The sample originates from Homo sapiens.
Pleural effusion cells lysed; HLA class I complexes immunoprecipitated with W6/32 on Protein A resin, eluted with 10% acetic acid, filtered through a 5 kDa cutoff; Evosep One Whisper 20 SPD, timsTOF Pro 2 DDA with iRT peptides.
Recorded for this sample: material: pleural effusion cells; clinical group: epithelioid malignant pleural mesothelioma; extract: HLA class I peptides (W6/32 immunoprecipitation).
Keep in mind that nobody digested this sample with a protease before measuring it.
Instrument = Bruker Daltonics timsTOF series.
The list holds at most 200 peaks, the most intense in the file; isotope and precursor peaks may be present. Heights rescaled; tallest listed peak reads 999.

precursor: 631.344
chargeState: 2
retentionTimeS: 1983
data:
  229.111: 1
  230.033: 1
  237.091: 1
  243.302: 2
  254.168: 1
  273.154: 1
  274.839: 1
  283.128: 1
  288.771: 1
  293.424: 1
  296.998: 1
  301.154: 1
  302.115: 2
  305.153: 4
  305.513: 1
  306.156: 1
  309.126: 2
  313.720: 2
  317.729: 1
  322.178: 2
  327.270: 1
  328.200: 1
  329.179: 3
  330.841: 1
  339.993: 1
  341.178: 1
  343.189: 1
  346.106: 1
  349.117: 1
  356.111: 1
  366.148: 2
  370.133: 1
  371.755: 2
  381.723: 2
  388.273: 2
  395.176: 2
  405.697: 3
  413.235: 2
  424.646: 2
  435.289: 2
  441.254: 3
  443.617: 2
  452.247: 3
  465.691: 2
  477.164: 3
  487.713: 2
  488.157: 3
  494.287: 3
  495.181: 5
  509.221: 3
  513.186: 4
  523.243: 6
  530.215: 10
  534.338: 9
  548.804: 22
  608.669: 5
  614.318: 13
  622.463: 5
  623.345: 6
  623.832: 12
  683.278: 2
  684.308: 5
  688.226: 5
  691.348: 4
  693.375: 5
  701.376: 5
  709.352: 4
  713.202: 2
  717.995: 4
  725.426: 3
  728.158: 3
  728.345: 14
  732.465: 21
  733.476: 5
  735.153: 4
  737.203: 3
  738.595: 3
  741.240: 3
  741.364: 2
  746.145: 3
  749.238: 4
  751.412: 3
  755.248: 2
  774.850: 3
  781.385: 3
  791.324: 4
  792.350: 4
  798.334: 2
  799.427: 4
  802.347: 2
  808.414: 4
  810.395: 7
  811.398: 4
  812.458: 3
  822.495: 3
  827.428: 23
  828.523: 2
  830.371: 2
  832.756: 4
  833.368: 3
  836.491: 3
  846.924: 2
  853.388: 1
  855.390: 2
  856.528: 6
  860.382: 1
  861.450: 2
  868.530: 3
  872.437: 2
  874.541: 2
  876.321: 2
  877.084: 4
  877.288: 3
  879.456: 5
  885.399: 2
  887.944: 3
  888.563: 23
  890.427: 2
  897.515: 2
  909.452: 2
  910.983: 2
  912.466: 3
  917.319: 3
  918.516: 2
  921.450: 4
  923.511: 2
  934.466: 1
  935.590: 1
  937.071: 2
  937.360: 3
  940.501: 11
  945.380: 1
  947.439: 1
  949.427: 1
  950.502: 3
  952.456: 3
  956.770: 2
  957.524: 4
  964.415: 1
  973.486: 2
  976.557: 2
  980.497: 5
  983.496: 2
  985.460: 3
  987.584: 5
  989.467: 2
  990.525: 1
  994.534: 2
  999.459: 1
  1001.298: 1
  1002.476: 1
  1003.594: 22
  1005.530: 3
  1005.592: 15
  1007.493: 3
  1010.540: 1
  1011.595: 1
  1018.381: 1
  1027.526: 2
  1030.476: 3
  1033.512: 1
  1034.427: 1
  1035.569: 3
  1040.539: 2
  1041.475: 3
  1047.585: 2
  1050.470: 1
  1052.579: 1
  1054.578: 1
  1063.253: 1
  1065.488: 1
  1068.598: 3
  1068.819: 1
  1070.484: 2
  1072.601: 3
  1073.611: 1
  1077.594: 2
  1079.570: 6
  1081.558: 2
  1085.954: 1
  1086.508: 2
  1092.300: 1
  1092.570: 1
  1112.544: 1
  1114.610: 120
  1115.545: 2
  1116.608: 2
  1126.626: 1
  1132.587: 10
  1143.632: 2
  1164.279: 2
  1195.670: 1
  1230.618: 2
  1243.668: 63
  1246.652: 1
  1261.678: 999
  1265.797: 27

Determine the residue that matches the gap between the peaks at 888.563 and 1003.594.
Observed 115.031, residue mass 115.027, matched to aspartate (D).

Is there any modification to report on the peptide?
The answer is no.

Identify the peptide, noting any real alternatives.
EEDRVVVIRF - secure, 99%

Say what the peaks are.
y2-NH3+ (305.153) | y2-NH3+ 13C (306.156) | y2+ (322.178) | b3-H2O+ (356.111) | b7-NH3++ (405.697) | b4-NH3+ (513.186) | b4+ (530.215) | y4+ (534.338) | b9++ (548.804) | b6+ (728.345) | y6+ (732.465) | y6+ 13C (733.476) | a7+ (799.427) | b7-NH3+ (810.395) | b7-NH3+ 13C (811.398) | b7+ (827.428) | y7+ (888.563) | b8+ (940.501) | y8+ (1003.594) | b9-NH3+ (1079.570) | y9-H2O+ (1114.610) | precursor+ (1261.678)

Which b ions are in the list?
b4, b6, b7, b8 and b9.

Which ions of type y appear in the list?
y2, y4, y6, y7 and y8.